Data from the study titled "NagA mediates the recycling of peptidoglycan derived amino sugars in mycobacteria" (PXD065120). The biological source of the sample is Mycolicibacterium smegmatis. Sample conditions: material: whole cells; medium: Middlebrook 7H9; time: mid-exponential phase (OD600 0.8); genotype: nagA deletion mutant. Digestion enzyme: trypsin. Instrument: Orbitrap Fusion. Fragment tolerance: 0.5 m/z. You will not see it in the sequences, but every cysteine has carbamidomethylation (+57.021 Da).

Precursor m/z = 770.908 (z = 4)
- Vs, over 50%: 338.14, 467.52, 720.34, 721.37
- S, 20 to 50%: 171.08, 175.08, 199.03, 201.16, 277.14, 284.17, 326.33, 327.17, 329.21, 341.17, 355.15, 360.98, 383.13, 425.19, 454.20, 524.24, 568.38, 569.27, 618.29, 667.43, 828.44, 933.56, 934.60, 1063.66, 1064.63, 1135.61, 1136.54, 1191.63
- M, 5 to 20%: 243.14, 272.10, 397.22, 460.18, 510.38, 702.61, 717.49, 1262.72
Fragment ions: y1 +R (175.08); y2 +Y (338.14); y4 +GD (510.38); y6 +PL (720.34); y6++ (360.98); y9 +ETL (1063.66); y11 +GA (1191.63); y12 +A (1262.72); b3 +LQL (355.15); b9 (933.56); b9++ (467.52); b10 +M (1064.63); b11 +A (1135.61); b11++ (568.38); b12++ +V (618.29); b13++ +V (667.43); y6 M+1 (721.37)
Possible sequences:
1. LQLAHVAEAMAVVAAETIAGAETLPLGDYR - 99%
Mods: none | Molecular formula: C136H222N36O43S | Calculated monoisotopic mass: 3079.6012 Da | Share of listed intensity explained: 54% | Source protein: Dihydrolipoyl dehydrogenase (lpd, I7FX95) | Position in protein: 314-343 | Species: Mycolicibacterium smegmatis | Neutral mass: 3079.603 Da